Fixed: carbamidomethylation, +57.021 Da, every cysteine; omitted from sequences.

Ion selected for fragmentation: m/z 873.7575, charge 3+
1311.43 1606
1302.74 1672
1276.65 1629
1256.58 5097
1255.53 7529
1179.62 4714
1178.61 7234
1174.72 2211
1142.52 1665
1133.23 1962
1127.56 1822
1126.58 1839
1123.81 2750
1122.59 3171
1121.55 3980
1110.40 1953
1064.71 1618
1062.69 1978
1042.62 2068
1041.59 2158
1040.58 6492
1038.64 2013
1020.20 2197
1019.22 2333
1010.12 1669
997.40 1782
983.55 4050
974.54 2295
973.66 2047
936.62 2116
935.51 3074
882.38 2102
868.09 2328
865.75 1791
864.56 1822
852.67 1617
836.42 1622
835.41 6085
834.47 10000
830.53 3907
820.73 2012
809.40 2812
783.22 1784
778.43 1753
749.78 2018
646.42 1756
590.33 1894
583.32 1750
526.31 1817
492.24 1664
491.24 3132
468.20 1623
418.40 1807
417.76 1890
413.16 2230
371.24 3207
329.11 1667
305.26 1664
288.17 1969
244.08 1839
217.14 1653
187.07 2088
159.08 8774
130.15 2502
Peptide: no peptide assigned
Observed mass: 2618.251 Da

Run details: The protease here was trypsin. Which instrument and fragmentation? Orbitrap Fusion and HCD. MS2 resolution: low (0.5 m/z tolerance).